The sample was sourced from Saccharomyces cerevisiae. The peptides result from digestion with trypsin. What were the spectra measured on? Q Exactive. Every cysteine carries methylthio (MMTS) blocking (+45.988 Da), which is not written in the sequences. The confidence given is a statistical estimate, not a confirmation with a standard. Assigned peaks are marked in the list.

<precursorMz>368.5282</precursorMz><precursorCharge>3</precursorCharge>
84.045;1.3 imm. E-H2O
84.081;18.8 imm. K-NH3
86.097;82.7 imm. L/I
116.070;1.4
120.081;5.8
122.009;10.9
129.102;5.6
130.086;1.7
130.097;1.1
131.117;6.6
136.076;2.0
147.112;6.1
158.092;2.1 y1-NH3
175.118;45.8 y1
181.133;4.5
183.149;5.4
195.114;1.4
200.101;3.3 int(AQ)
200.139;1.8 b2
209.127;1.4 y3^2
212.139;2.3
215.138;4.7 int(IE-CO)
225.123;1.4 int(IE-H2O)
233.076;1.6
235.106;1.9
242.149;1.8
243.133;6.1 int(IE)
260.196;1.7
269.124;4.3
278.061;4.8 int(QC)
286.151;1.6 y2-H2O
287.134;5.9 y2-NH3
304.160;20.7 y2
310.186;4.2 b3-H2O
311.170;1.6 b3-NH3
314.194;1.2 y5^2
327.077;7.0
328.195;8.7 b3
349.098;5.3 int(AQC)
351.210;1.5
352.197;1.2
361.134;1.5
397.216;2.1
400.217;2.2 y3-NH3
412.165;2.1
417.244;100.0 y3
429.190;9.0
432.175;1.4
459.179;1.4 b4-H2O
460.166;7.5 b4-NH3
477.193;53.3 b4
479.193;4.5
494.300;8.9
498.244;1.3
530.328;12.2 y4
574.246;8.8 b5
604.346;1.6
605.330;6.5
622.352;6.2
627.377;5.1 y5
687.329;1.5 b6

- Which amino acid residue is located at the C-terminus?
  Arginine (R)

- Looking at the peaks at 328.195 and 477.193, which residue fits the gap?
  The difference is 148.998, which corresponds to cysteine (C) with methylthio (MMTS) blocking, residue mass 148.997.

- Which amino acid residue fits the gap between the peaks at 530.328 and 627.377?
  That is a gap of 97.049, so it matches proline (P) (residue mass 97.053).

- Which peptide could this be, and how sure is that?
  KAQCPIIER
How sure: 0.99
Alternatives: none in contention

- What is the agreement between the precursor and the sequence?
  Referenced to the computed m/z of 368.5282, the error is 0.0 ppm.